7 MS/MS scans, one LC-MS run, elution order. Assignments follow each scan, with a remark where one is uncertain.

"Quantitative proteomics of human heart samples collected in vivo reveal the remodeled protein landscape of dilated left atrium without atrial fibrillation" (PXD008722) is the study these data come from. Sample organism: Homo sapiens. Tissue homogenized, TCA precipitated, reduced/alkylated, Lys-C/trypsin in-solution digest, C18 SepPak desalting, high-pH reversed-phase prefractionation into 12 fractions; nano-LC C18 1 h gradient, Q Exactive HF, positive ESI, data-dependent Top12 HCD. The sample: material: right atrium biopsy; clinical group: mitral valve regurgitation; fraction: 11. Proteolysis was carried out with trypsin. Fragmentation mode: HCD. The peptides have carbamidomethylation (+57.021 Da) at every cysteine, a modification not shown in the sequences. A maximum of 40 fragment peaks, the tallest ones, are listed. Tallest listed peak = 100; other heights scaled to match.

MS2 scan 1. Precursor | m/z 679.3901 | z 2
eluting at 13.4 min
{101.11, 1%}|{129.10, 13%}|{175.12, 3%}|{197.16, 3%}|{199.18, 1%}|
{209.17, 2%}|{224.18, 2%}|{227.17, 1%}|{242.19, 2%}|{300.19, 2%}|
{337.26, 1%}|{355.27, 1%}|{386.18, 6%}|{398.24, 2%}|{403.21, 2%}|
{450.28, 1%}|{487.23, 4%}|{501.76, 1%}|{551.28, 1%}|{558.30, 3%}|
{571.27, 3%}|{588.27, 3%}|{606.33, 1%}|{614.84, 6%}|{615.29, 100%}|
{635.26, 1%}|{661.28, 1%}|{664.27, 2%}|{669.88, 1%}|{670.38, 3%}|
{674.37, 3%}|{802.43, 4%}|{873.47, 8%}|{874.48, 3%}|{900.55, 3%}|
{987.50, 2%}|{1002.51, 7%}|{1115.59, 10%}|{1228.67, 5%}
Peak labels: 450.28 [y3 +FRK]; 674.37 [y5 +SH]; 802.43 [y6 +Q]; 873.47 [y7 +A]; 1002.51 [y8 +E]; 501.76 [y8²⁺]; 1115.59 [y9 +L]; 558.30 [y9²⁺]; 1228.67 [y10 +L]; 614.84 [y10²⁺]; 242.19 [b2 +KL]; 355.27 [b3 +L]; 129.10 [y1-H2O]; 606.33 [y10-NH3²⁺]; 224.18 [b2-H2O]; 337.26 [b3-H2O]; 101.11 [a1]; 669.88 [precursor-H2O²⁺]; 670.38 [precursor-H2O²⁺ M+1]
Candidates:
1. KLLEAQSHFRK via the M+1 peak (confident)
PTMs: none
Species: Homo sapiens

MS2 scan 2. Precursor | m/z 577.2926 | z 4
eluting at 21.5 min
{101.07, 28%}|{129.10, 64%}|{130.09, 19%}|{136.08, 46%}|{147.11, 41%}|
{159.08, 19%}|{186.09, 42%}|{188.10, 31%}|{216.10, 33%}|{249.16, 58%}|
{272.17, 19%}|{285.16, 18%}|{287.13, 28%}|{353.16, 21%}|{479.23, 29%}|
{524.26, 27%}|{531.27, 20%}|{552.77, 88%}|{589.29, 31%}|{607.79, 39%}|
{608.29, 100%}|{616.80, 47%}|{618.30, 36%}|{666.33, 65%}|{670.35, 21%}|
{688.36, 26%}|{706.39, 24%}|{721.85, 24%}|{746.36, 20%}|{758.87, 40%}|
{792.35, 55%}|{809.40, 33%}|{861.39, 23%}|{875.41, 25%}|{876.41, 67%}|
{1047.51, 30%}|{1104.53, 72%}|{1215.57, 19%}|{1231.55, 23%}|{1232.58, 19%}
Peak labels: 147.11 [y1 +K]; 479.23 [y4 +NSM]; 706.39 [y6 +KV]; 1047.51 [y9 +PED]; 524.26 [y9²⁺]; 1104.53 [y10 +G]; 552.77 [y10²⁺]; 616.80 [y11²⁺ +Q]; 666.33 [y12²⁺ +V]; 758.87 [y14²⁺ +GQ]; 809.40 [y15²⁺ +T]; 216.10 [b2 +NT]; 589.29 [b6]; 688.36 [b7 +V]; 129.10 [y1-H2O]; 130.09 [y1-NH3]; 1215.57 [y11-NH3]; 607.79 [y11-H2O²⁺]; 608.29 [y11-NH3²⁺]; 721.85 [y13-NH3²⁺]; 670.35 [b7-H2O]; 188.10 [a2]; 159.08 [internal GT]; 186.09 [internal GQ]; 285.16 [internal GQV]; 287.13 [internal TGQ]; 101.07 [immonium Q]
Candidates:
1. NTSKGTVTGQVQGPEDKVNSMK via the M+1 peak (confident)
PTMs: none
Species: Homo sapiens

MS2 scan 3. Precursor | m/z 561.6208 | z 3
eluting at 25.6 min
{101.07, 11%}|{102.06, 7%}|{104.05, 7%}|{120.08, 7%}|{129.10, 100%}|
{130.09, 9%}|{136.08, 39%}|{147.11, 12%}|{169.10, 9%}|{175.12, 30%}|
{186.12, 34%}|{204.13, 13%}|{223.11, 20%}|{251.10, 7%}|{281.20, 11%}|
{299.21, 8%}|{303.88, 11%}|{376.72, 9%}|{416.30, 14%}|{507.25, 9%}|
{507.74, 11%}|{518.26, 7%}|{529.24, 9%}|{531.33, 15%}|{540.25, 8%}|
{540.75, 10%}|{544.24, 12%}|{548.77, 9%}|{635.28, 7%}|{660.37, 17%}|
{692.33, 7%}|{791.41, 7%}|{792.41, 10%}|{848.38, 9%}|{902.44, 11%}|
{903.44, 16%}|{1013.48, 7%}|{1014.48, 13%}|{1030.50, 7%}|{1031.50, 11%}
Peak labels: 175.12 [y1 +R]; 635.28 [y5]; 902.44 [y8 +LGP]; 792.41 [y14²⁺]; 129.10 [a2]; 102.06 [immonium E]; 104.05 [immonium M]
Candidates:
1. VGERQ[+0.9840]PLLGPPESM[+15.9949]R (doubtful)
2. TPHAEDM[+15.9949]AELVIVGGK (doubtful)

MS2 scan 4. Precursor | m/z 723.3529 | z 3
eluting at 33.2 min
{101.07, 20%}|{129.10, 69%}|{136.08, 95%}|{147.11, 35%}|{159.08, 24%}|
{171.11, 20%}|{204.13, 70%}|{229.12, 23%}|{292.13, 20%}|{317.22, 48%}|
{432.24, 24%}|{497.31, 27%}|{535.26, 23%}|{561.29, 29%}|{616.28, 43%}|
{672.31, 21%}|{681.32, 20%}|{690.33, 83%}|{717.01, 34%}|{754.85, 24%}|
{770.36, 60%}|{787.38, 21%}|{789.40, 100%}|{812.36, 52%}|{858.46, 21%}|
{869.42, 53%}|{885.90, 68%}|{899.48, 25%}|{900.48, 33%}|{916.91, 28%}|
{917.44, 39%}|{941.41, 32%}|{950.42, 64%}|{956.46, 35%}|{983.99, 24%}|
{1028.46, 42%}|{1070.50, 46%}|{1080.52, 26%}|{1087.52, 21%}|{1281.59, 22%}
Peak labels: 147.11 [y1 +K]; 204.13 [y2 +G]; 317.22 [y3 +I]; 432.24 [y4 +D]; 561.29 [y5 +E]; 690.33 [y6 +E]; 789.40 [y7 +V]; 1080.52 [y9 +YQ]; 1281.59 [y11 +SN]; 787.38 [b7]; 1087.52 [b10 +VSN]; 129.10 [y1-H2O]; 672.31 [y6-H2O]; 616.28 [b5-NH3]; 770.36 [b7-NH3]; 869.42 [b8-NH3]; 956.46 [b9-NH3]; 1070.50 [b10-NH3]; 535.26 [b10-H2O²⁺]; 916.91 [b16-H2O²⁺]; 101.07 [a1]; 717.01 [precursor-H2O³⁺]; 171.11 [internal IG]; 229.12 [internal VE]; 292.13 [internal YQ]; 136.08 [immonium Y]
Candidates:
1. QQGRYPGVSNYQVEEDIGK via the M+1 peak (confident)
PTMs: none
Species: Homo sapiens

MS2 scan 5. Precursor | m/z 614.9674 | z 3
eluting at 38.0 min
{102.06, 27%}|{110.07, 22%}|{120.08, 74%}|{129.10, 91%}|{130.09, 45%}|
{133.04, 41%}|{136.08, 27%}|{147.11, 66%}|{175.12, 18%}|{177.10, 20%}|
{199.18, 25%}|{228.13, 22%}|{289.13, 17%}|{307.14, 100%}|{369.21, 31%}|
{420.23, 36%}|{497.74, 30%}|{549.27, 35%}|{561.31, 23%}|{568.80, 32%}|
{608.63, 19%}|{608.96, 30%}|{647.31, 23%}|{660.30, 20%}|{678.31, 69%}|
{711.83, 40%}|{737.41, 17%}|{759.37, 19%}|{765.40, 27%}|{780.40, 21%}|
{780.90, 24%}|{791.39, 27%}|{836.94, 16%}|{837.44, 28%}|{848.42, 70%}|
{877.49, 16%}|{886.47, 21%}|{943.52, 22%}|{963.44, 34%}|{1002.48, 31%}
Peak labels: 147.11 [y1 +K]; 307.14 [y2 +C]; 420.23 [y3 +L]; 549.27 [y4 +E]; 678.31 [y5 +E]; 791.39 [y6 +L]; 848.42 [y7 +G]; 963.44 [y8 +D]; 561.31 [b4]; 765.40 [b6 +GF]; 497.74 [b8²⁺ +ND]; 647.31 [b11²⁺ +GLE]; 711.83 [b12²⁺ +E]; 129.10 [y1-H2O]; 130.09 [y1-NH3]; 289.13 [y2-H2O]; 660.30 [y5-H2O]; 759.37 [b13-H2O²⁺]; 102.06 [a1]; 737.41 [a6]; 608.63 [precursor-H2O³⁺]; 608.96 [precursor-NH3³⁺]; 120.08 [immonium F]; 133.04 [immonium C(cam)]
Candidates:
1. ERFKGFNDGLEELCK via the M+1 peak (confident)
PTMs: only the fixed ones
Species: Homo sapiens

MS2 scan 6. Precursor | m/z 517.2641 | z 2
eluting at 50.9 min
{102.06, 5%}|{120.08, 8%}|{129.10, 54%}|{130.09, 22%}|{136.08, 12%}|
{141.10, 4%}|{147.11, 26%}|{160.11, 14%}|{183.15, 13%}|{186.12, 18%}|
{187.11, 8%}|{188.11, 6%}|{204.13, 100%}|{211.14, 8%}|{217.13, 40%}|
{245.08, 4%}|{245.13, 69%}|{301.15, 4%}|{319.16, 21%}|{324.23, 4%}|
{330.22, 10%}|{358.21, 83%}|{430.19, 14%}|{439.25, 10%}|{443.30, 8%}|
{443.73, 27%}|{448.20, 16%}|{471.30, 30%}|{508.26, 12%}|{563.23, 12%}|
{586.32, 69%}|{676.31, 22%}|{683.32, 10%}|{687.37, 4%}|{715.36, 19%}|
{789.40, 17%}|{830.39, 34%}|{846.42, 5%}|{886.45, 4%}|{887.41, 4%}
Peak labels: 147.11 [y1 +K]; 204.13 [y2 +G]; 319.16 [y3 +D]; 448.20 [y4 +Q[+0.9840]]; 586.32 [b5]; 715.36 [b6 +Q[+0.9840]]; 830.39 [b7 +D]; 887.41 [b8 +G]; 129.10 [y1-H2O]; 130.09 [y1-NH3]; 186.12 [y2-H2O]; 187.11 [y2-NH3]; 301.15 [y3-H2O]; 430.19 [y4-H2O]; 102.06 [a1]; 687.37 [a6]; 508.26 [precursor-H2O²⁺]; 183.15 [internal IP-CO]; 211.14 [internal IP]; 245.08 [internal Q[+0.9840]D]; 358.21 [internal FIP]; 120.08 [immonium F]
Candidates:
1. EVFIPQ[+0.9840]DGK (leaning)
2. RWRDTDGK (doubtful)

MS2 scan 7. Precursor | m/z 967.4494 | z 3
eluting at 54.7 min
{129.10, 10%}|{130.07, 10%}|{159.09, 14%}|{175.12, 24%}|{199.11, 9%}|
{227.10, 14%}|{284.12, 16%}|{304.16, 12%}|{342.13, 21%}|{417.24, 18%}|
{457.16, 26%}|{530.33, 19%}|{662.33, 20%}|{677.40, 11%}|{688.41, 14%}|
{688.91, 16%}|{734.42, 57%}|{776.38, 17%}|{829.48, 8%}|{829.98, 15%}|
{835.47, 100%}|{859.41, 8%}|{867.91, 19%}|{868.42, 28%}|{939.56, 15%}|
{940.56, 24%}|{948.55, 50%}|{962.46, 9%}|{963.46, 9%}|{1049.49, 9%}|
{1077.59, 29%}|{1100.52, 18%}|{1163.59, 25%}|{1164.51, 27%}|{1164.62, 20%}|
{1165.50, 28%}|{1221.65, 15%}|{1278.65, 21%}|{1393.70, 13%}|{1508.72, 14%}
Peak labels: 175.12 [y1 +R]; 304.16 [y2 +E]; 417.24 [y3 +I]; 530.33 [y4 +I]; 677.40 [y5 +F]; 734.42 [y6 +G]; 835.47 [y7 +T]; 948.55 [y8 +I]; 1077.59 [y9 +E]; 1164.62 [y10 +S]; 1221.65 [y11 +G]; 1393.70 [y13 +DG]; 1508.72 [y14 +D]; 867.91 [y16²⁺ +PE]; 662.33 [b5]; 776.38 [b6 +N]; 962.46 [b7 +W]; 1049.49 [b8 +S]; 1164.51 [b9 +D]; 1100.52 [b9-CH4SO]; 199.11 [internal PE-CO]; 227.10 [internal PE]; 342.13 [internal DPE]; 457.16 [internal DPED]; 159.09 [immonium W]; 868.42 [y16²⁺ M+1]; 963.46 [b7 M+1]
Candidates:
1. KM[+15.9949]CLLNWSDPEDDGGSEITGFIIER via the M+2 peak (confident)
PTMs: oxidation on M2
Species: Homo sapiens